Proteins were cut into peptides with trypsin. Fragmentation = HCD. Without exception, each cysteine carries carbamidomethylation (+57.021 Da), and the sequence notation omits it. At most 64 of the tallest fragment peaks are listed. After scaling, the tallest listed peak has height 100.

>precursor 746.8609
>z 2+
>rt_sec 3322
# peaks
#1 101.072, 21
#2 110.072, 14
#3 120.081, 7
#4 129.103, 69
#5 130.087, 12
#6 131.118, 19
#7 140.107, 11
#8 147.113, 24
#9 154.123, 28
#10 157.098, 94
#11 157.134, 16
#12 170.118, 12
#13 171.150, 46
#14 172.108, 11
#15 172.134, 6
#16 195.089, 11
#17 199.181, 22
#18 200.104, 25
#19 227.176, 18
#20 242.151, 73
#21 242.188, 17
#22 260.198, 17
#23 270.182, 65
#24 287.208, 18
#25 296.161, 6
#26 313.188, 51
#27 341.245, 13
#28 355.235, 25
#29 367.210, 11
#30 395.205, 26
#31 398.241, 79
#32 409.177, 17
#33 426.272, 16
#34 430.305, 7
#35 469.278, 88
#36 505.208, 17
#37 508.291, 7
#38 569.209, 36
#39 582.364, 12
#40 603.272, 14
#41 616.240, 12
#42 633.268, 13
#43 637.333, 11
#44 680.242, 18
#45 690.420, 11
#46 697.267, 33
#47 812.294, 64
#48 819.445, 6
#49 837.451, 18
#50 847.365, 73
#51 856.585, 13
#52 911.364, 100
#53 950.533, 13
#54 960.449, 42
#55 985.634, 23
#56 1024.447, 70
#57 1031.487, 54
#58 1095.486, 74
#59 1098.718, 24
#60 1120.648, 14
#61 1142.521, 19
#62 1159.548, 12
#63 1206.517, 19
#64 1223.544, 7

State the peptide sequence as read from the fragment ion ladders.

The neutral mass is 1491.707 Da for the 2+ precursor at m/z 746.8609.

From the C-terminus, the y series, with water plus one proton (19.018) as its origin:
y1 147.113: +128.095 = K
y3 409.177: +262.064 = a gap that may be D + M(+15.99), or M + M (this step gives no order)
y4 569.209: +160.032 = C(+57.02)
y5 697.267: +128.058 = Q
y6 812.294: +115.027 = D
y7 911.364: +99.070 = V
y8 1024.447: +113.083 = L/I
y9 1095.486: +71.039 = A
y10 1223.544: +128.058 = Q
Remaining mass between the last y ion and MH+: 269.17 = a gap that may be L/I + R (this step gives no order)

The b series is read from the N-terminus and starts from a proton (1.007):
b ion 157.098: +156.091 = a gap that may be R, or G + V (this step gives no order)
b ion 270.182: +113.084 = L/I
b ion 398.241: +128.059 = Q
b ion 469.278: +71.037 = A
b ion 582.364: +113.086 = L/I

Reading, N- to C-terminus: (156.091 Da)LQALVDQC(262.064 Da)K (unresolved stretches are given as masses). Read L as L or I.

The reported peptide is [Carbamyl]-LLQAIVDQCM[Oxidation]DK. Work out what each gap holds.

156.091 Da is [Carbamyl]-L, whose residues add up to 156.090.
262.064 Da is M[Oxidation]D, whose residues add up to 262.062.
Calculated mass 1491.706 Da; observed 1491.707 Da.

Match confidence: good
Assignments: 101.072 immonium Q | 129.103 a1 | 130.087 y1-NH3 | 147.113 y1 | 157.098 b1 | 172.108 int QA-CO | 200.104 int QA | 242.151 int LQ | 242.188 a2 | 270.182 b2 | 313.188 int LQA | 398.241 b3 | 409.177 y3 | 426.272 int LQAI | 469.278 b4 | 505.208 y4-CH4SO | 569.209 y4 | 582.364 b5 | 603.272 y10-H2O(2+) | 633.268 y5-CH4SO | 680.242 y5-NH3 | 697.267 y5 | 812.294 y6 | 847.365 y7-CH4SO | 911.364 y7 | 960.449 y8-CH4SO | 1024.447 y8 | 1031.487 y9-CH4SO | 1095.486 y9 | 1159.548 y10-CH4SO | 1206.517 y10-NH3 | 1223.544 y10